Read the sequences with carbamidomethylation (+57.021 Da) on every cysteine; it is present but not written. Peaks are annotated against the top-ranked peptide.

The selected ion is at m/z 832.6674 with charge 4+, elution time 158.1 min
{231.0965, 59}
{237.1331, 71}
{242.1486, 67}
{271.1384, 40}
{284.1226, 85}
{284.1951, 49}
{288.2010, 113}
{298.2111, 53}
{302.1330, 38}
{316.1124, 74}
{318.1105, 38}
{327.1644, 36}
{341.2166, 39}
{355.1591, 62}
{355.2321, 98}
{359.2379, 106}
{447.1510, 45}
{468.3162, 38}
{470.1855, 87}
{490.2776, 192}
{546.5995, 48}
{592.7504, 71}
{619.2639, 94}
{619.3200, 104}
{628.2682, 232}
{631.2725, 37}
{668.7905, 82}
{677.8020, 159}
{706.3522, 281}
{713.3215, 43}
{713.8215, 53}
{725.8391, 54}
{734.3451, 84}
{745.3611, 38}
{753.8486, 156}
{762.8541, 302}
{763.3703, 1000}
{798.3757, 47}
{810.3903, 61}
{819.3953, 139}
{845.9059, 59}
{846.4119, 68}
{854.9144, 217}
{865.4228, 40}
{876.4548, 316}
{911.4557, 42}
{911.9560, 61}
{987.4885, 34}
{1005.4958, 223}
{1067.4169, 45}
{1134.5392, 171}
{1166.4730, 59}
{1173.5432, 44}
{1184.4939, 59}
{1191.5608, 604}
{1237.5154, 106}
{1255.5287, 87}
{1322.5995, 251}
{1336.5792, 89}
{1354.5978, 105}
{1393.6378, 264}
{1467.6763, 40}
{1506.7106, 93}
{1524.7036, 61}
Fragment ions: y(2) +LR at 288.2010, y(3) +A at 359.2379, y(4) +M at 490.2776, y(5) +E at 619.3200, y(6) +S at 706.3522, y(7) +G at 763.3703, y(8) +I at 876.4548, y(9) +E at 1005.4958, y(10) +E at 1134.5392, y(11) +G at 1191.5608, y(12) +M at 1322.5995, y(13) +A at 1393.6378, y(14) +I at 1506.7106, b(2) +ET at 231.0965, b(3) +A at 302.1330, b(12) at 1184.4939, b(12)++ at 592.7504, b(13) +A at 1255.5287, b(13)++ at 628.2682, b(14) +V at 1354.5978, b(14)++ at 677.8020, b(15) +L at 1467.6763, b(15)++ at 734.3451, b(16) +G at 1524.7036, b(16)++ at 762.8541, b(17)++ +I at 819.3953, b(18)++ +A at 854.9144, b(19)++ +L at 911.4557, y(7)-H2O at 745.3611, y(9)-H2O at 987.4885, y(11)-H2O at 1173.5432, b(3)-H2O at 284.1226, b(4)-H2O at 355.1591, b(5)-H2O at 470.1855, b(11)-H2O at 1067.4169, b(12)-H2O at 1166.4730, b(13)-H2O at 1237.5154, b(13)-H2O++ at 619.2639, b(14)-H2O at 1336.5792, b(14)-H2O++ at 668.7905, b(16)-H2O++ at 753.8486, b(17)-H2O++ at 810.3903, b(18)-H2O++ at 845.9059, GIA internal at 242.1486, AVL internal at 284.1951, IAL internal at 298.2111, GEE internal at 316.1124, ADM internal at 318.1105, AVLG internal at 341.2166, LGIA internal at 355.2321, MGEE internal at 447.1510, b(18)-H2O++ isotope at 846.4119, b(19)++ isotope at 911.9560
Candidate: ETAADMGSHQGVAVLGIALIAMGEEIGSEMALR
Reliability: confident
Mods: none
Precursor error: +2.9 ppm
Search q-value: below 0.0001
Protein: 26S proteasome non-ATPase regulatory subunit 2 (PSMD2, A0A671XJV0)
Organism: Sparus aurata
Observed mass: 3326.640 Da
Stretches of unproven order: E1-T2, A4-V12, L32-R33

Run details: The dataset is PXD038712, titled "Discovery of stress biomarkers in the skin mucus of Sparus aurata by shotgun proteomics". Sampled organism(s): Sparus aurata. The sample: material: skin mucus; treatment: hypoxia. Protease used: trypsin. Instrument: Q Exactive.